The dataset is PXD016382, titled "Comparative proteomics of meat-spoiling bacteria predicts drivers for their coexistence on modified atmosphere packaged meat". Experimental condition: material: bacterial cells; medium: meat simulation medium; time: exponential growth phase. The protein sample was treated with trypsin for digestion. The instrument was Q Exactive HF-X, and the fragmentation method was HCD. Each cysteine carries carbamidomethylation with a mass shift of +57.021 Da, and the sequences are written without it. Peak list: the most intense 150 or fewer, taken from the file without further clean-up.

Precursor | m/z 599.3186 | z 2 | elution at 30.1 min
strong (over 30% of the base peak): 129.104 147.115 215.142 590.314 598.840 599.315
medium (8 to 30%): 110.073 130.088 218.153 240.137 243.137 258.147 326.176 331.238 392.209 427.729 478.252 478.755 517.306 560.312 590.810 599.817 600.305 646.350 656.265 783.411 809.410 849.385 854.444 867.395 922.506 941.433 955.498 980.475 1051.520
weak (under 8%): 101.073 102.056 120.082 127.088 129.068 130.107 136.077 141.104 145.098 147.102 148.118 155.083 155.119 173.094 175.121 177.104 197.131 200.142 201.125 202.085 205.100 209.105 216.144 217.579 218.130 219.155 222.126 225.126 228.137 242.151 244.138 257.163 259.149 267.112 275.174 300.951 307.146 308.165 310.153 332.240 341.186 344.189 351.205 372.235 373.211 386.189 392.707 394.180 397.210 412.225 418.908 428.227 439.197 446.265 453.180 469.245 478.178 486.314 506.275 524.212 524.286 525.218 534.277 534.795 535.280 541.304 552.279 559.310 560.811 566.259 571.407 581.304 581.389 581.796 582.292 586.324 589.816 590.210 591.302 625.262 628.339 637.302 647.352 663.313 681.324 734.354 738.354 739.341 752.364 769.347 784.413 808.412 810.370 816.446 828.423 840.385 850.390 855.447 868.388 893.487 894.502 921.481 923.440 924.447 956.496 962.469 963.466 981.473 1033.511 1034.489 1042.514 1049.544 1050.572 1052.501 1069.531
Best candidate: ELTAHEADIAK (confidence 0.99)
PTMs: none
Calculated monoisotopic mass: 1196.6037 Da
Precursor mass error: +15.8 ppm
Share of listed intensity explained: 65%
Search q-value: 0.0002
Taxon: Brochothrix thermosphacta
Stretches of unproven order: none
Fragment assignments: a1 = 102.056, imm(H) = 110.073, y1-H2O = 129.104, y1-NH3 = 130.088, y1-H2O 13C = 130.107, internal TA-CO = 145.098, y1 = 147.115, y1 13C = 148.118, internal TA-H2O = 155.083, internal TA = 173.094, y2-H2O = 200.142, y2-NH3 = 201.125, internal AH = 209.105, a2 = 215.142, a2 13C = 216.144, y2 = 218.153, y2 13C = 219.155, b2-H2O = 225.126, b2 = 243.137, b2 13C = 244.138, internal HE = 267.112, internal TAH = 310.153, b3-H2O = 326.176, y3 = 331.238, y3 13C = 332.240, b3 = 344.189, y7(2+) = 392.209, y7(2+) 13C = 392.707, b4-H2O = 397.210, y8(2+) = 427.729, y8(2+) 13C = 428.227, internal TAHE = 439.197, y4 = 446.265, internal HEAD = 453.180, y9-H2O(2+) = 469.245, y9(2+) = 478.252, y9(2+) 13C = 478.755, y5 = 517.306, a5 = 524.286, b5-H2O = 534.277, y10(2+) = 534.795, b5 = 552.279, precursor-H2O(2+) = 590.314, precursor(2+) = 599.315, precursor(2+) 13C = 599.817, y6-H2O = 628.339, y6 = 646.350, y6 13C = 647.352, b6-H2O = 663.313, b6 = 681.324, b7-H2O = 734.354, b7 = 752.364, y7 = 783.411, y7 13C = 784.413, b8-H2O = 849.385, b8-H2O 13C = 850.390, y8 = 854.444, y8 13C = 855.447, b8 = 867.395, y9 = 955.498, y9 13C = 956.496, b9-H2O = 962.469, b9-H2O 13C = 963.466, b9 = 980.475, b9 13C = 981.473, b10-H2O = 1033.511, y10-H2O = 1050.572, b10 = 1051.520